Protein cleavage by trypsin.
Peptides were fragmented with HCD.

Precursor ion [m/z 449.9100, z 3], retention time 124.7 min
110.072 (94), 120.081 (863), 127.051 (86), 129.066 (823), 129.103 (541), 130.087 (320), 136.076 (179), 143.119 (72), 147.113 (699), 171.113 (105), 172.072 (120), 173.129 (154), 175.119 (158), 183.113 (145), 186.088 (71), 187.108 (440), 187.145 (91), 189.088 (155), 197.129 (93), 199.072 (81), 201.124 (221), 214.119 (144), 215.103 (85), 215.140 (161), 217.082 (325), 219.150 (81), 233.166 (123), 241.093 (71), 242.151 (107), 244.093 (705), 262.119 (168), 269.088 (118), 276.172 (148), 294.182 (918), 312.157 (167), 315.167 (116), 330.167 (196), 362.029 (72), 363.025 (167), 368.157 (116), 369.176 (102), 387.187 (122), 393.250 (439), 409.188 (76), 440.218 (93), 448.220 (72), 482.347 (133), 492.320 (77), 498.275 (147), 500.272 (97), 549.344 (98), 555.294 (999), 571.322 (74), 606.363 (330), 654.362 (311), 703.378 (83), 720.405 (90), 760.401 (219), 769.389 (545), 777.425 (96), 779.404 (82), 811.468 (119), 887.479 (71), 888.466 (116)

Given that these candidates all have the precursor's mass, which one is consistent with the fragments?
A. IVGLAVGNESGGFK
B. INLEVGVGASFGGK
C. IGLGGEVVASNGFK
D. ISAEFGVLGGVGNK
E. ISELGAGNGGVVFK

E; ISELGAGNGGVVFK.

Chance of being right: 90%
Fragment ions: Imm-F (120.081), y1-H2O (129.103), y1-NH3 (130.087), y1 (147.113), a2 (173.129), b2-H2O (183.113), int. GAG (186.088), y3++ (197.129), b2 (201.124), int. GGV (214.119), int. LGA (242.151), y2-H2O (276.172), y2 (294.182), b3-H2O (312.157), b3 (330.167), int. SELG (387.187), y3 (393.250), y4 (492.320), b5 (500.272), y5 (549.344), y6 (606.363), y7-NH3 (703.378), y7 (720.405), y8-NH3 (760.401), y8 (777.425), y10-NH3 (888.466)